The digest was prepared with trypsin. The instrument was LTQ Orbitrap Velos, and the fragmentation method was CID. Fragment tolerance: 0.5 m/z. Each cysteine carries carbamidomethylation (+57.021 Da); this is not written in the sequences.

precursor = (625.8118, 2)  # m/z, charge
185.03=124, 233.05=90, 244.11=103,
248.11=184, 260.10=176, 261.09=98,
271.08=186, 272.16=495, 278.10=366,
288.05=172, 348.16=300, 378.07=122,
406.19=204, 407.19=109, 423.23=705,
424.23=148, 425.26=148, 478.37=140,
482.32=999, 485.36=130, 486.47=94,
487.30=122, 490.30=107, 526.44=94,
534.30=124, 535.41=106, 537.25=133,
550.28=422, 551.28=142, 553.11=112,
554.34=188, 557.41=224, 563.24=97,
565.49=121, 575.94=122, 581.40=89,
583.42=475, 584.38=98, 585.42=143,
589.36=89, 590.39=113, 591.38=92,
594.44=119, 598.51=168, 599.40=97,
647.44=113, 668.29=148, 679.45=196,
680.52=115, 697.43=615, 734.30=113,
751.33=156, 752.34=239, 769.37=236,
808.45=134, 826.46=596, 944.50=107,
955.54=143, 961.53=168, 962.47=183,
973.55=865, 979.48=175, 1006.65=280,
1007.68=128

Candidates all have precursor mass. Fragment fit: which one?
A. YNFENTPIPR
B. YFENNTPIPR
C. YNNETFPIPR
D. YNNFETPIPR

Answer: A
The b and y ions that match come to 13 for A, 9 for B, 7 for C and 9 for D.

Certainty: very high, 99%
What each peak is:
y2 272.16
y4 482.32
y5 583.42
y6 697.43
y7 826.46
y8 973.55
y8 2+ 487.30
b2 278.10
b3 425.26
b4 554.34
b5 668.29
b6 769.37
b8 979.48
y6-H2O 679.45
y7-H2O 808.45
y8-H2O 955.54
b2-H2O 260.10
b4-NH3 537.25
b6-H2O 751.33
b6-NH3 752.34
b8-H2O 961.53
b8-NH3 962.47
y5 isotope 584.38